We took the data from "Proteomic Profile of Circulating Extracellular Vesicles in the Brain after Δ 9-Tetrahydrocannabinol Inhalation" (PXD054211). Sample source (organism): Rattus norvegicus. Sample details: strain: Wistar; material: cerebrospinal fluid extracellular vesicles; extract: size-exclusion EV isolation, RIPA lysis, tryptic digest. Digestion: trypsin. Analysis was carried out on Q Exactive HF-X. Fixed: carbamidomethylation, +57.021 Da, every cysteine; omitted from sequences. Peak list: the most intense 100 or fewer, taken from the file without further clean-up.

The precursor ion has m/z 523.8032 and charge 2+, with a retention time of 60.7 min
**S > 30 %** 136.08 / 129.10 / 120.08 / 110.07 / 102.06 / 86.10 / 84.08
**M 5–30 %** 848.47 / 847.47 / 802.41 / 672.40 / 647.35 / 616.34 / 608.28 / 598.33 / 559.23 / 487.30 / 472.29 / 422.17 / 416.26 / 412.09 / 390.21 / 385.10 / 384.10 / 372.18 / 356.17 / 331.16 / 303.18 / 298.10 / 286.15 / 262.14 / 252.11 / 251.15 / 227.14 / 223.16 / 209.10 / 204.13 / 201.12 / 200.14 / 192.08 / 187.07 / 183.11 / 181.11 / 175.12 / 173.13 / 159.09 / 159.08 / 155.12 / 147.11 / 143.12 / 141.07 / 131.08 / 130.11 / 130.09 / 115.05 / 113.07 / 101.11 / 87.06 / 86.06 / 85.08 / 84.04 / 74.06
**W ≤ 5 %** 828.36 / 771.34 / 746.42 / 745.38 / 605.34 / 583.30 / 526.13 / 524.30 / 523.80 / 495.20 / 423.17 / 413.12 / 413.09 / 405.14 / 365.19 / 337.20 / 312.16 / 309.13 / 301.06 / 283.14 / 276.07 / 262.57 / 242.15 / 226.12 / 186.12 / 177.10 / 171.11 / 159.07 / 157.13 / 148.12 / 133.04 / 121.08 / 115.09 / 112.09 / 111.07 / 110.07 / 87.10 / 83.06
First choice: KATVSGLWGK
Estimated confidence: probable, 90%
Other contenders: none
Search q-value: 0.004
Protein: Hemoglobin subunit beta-2 (P11517)
Residues: 9-18
Organism: Rattus norvegicus
Residues the ladder does not order: K1-A2, S5-L7
Fragment matches: 74.06 (immonium T), 84.08 (immonium K-NH3), 85.08 (immonium K-NH3 M+1), 86.10 (immonium L/I), 87.10 (immonium L/I M+1), 101.11 (a1+), 129.10 (y1-H2O+), 130.09 (y1-NH3+), 130.11 (y1-H2O+ M+1), 147.11 (y1+), 148.12 (y1+ M+1), 159.09 (immonium W), 183.11 (b2-NH3+), 186.12 (y2-H2O+), 200.14 (b2+), 204.13 (y2+), 390.21 (y3+), 523.80 (p++), 524.30 (p++ M+1), 647.35 (y6+), 746.42 (y7+), 847.47 (y8+), 848.47 (y8+ M+1)